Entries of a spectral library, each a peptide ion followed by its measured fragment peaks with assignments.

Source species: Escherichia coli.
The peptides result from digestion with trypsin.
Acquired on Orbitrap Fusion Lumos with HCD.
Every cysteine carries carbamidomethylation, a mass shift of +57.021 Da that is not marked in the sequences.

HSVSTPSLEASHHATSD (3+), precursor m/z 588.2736
178.284	323	?
178.289	737	?
221.077	197	y2
225.099	236	b2
339.665	140	b7-H2O++
396.207	138	b8-H2O++
427.219	96	internal PSLE
469.735	120	b9++
477.703	117	y9++
494.237	90	b5-H2O
508.912	124	?
512.247	144	b5
514.917	208	?
534.245	108	y10++
538.256	99	?
544.261	144	?
576.265	83	?
582.270	999	p-H2O+++
626.285	298	y12++
678.323	219	b7-H2O
685.828	138	b13++
696.333	224	b7
720.326	153	y14++
721.348	217	b14++
751.733	83	?
754.316	144	y7
762.526	90	?
771.872	100	b15++
809.419	105	b8
813.377	391	y16++
825.351	384	y8
869.783	83	?
875.884	86	?
917.657	99	?
938.461	100	b9
954.393	237	y9
1250.798	83	?
1534.443	93	?
1663.447	88	?
1790.778	93	?
ID confidence: firm